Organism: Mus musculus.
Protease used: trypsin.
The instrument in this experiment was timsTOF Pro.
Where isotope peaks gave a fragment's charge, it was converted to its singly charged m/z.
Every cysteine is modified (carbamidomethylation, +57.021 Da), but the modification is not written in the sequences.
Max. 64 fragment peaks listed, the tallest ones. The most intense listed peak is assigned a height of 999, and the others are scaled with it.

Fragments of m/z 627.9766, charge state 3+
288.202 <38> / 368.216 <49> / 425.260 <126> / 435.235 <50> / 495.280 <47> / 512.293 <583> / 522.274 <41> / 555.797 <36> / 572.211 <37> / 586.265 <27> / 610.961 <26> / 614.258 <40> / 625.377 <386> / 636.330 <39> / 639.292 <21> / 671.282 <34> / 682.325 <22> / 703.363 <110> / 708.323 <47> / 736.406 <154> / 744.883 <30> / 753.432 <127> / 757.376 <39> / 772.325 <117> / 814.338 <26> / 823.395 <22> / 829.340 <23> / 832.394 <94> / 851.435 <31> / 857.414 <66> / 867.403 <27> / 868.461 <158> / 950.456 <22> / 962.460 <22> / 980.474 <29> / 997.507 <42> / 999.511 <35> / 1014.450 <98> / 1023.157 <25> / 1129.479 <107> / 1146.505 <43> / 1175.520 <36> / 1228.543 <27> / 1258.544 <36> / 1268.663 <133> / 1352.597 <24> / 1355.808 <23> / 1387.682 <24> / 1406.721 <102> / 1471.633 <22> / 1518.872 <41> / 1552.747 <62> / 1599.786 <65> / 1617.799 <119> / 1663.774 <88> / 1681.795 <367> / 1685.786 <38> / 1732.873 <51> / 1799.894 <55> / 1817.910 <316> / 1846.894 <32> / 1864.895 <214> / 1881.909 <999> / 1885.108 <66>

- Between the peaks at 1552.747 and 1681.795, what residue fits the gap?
  A residue mass of 129.043, that of glutamate (E), matches the observed gap of 129.048.

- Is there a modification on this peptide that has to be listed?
  Yes, namely oxidation on M4.

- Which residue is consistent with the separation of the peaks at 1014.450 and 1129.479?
  Delta = 115.029; match: aspartate (D) (residue mass 115.027).

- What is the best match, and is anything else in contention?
  SIEM[Oxidation]HGTLEDQLSHLR, near certain

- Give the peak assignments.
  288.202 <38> y2 / 368.216 <49> y6-H2O²⁺ / 425.260 <126> y3 / 435.235 <50> n/a / 495.280 <47> n/a / 512.293 <583> y4 / 522.274 <41> n/a / 555.797 <36> y9²⁺ / 572.211 <37> n/a / 586.265 <27> a5 / 610.961 <26> n/a / 614.258 <40> b5 / 625.377 <386> y5 / 636.330 <39> n/a / 639.292 <21> n/a / 671.282 <34> b6 / 682.325 <22> n/a / 703.363 <110> y12²⁺ / 708.323 <47> n/a / 736.406 <154> y6-NH3 / 744.883 <30> n/a / 753.432 <127> y6 / 757.376 <39> n/a / 772.325 <117> b7 / 814.338 <26> n/a / 823.395 <22> n/a / 829.340 <23> n/a / 832.394 <94> y14-H2O²⁺ / 851.435 <31> y7-NH3 / 857.414 <66> n/a / 867.403 <27> b8-H2O / 868.461 <158> y7 / 950.456 <22> b9-CH4SO / 962.460 <22> n/a / 980.474 <29> y8-NH3 / 997.507 <42> y8 / 999.511 <35> n/a / 1014.450 <98> b9 / 1023.157 <25> n/a / 1129.479 <107> b10 / 1146.505 <43> n/a / 1175.520 <36> n/a / 1228.543 <27> n/a / 1258.544 <36> n/a / 1268.663 <133> y11 / 1352.597 <24> b12-H2O / 1355.808 <23> n/a / 1387.682 <24> n/a / 1406.721 <102> n/a / 1471.633 <22> n/a / 1518.872 <41> n/a / 1552.747 <62> y13 / 1599.786 <65> n/a / 1617.799 <119> y14-CH4SO / 1663.774 <88> y14-H2O / 1681.795 <367> y14 / 1685.786 <38> n/a / 1732.873 <51> n/a / 1799.894 <55> n/a / 1817.910 <316> n/a / 1846.894 <32> n/a / 1864.895 <214> n/a / 1881.909 <999> precursor / 1885.108 <66> n/a

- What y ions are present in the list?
  y2, y3, y4, y5, y6, y7, y8, y9, y11, y12, y13 and y14.

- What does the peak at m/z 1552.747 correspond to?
  Identity of m/z 1552.747: y13 - the last 13 residues (MHGTLEDQLSHLR), charge 1+.

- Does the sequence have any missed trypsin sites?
  No, none.

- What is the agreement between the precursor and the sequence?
  The mass error is +1.5 ppm, as the calculated m/z is 627.9756.